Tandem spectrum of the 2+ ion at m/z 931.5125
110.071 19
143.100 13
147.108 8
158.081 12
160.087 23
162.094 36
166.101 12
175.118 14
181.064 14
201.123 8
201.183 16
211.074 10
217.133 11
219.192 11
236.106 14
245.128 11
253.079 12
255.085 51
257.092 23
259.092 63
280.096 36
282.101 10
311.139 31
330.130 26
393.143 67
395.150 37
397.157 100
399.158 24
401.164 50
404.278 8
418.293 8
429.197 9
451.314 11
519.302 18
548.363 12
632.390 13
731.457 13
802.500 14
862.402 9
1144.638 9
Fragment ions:
- b1 +(+304.21)-V, 404.28
- b2 +D, 519.30
- b3 +I, 632.39
- b4 +V, 731.46
- b5 +A, 802.50
- b8 +IND, 1144.64
Candidate sequences:
#1 (+304.21)-VDIVAINDPFIDLN (prob. 65%)
Precursor neutral mass: 1861.010 Da

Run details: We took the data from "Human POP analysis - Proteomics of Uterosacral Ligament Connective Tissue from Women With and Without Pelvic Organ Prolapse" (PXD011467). Sample organism: Homo sapiens. The sample: material: uterosacral ligament connective tissue. Peptides were generated by digestion with trypsin. The instrument used was Q Exactive.